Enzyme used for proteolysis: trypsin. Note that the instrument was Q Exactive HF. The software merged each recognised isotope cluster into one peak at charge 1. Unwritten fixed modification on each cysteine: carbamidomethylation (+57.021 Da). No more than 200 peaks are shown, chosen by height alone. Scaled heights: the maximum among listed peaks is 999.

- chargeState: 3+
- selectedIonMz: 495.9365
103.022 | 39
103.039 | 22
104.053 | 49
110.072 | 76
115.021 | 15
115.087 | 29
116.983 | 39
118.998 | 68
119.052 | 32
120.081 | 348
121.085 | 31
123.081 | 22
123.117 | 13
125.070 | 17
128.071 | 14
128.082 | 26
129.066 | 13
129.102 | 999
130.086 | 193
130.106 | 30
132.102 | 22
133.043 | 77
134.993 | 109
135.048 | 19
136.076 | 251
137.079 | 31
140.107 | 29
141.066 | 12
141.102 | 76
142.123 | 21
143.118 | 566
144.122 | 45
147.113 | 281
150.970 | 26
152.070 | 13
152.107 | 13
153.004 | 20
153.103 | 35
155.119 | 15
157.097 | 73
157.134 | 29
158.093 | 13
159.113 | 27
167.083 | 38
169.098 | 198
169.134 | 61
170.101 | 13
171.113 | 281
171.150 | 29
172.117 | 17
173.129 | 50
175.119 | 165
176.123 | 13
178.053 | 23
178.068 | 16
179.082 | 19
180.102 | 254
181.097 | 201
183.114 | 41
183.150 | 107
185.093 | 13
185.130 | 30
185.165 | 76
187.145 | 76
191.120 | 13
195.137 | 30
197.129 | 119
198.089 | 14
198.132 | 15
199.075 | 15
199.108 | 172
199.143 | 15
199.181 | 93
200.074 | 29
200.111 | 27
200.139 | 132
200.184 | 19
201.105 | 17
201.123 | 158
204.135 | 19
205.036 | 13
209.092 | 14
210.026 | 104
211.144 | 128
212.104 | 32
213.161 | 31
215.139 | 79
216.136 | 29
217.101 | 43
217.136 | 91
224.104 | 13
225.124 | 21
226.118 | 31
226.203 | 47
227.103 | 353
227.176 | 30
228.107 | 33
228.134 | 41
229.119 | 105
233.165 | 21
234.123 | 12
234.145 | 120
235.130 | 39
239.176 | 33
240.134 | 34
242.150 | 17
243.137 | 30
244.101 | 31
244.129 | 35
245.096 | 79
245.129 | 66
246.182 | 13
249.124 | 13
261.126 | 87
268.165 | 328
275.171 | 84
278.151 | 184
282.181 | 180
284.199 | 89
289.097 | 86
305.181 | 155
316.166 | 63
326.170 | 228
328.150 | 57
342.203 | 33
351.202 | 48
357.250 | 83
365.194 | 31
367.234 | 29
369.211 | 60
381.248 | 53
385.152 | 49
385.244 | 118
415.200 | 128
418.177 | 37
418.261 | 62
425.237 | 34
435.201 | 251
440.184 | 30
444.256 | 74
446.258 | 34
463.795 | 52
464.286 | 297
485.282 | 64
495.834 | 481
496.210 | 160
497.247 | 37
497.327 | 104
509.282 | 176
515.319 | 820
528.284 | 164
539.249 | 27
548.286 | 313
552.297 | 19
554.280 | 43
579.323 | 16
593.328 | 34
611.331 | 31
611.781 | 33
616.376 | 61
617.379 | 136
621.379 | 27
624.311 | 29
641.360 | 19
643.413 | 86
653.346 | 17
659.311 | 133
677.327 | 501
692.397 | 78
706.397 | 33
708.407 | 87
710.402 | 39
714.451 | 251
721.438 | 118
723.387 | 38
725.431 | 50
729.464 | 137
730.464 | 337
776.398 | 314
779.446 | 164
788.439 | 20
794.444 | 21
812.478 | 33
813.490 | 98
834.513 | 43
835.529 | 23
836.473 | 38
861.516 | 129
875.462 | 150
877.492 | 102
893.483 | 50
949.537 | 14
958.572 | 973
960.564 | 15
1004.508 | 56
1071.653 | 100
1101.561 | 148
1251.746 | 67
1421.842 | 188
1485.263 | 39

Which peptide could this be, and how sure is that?
GLLTPEVVELCQK 99%

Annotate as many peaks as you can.
y1 at 147.113; y2 at 275.171; y3 at 435.201; y4 at 548.286; y5 at 677.327; y6 at 776.398; y7 at 875.462; y8 at 1004.508; y9 at 1101.561; b2 at 171.113; b3 at 284.199; b4 at 385.244; b7 at 710.402; y1-H2O at 129.102; y1-NH3 at 130.086; y3-NH3 at 418.177; b2-H2O at 153.103; b4-H2O at 367.234; b5-H2O at 464.286; b6-H2O at 593.328; b7-H2O at 692.397; a2 at 143.118; a4 at 357.250; int(PEV) at 326.170; int(TPE) at 328.150; int(VEL) at 342.203; int(PEVV) at 425.237; int(PEVVE) at 554.280; immonium C(cam) at 133.043; y1-H2O isotope at 130.106; a2 isotope at 144.122; b2 isotope at 172.117

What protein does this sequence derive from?
Fatty acid synthase subunit alpha (FAS2, P19097, Saccharomyces cerevisiae), residues 907 to 919.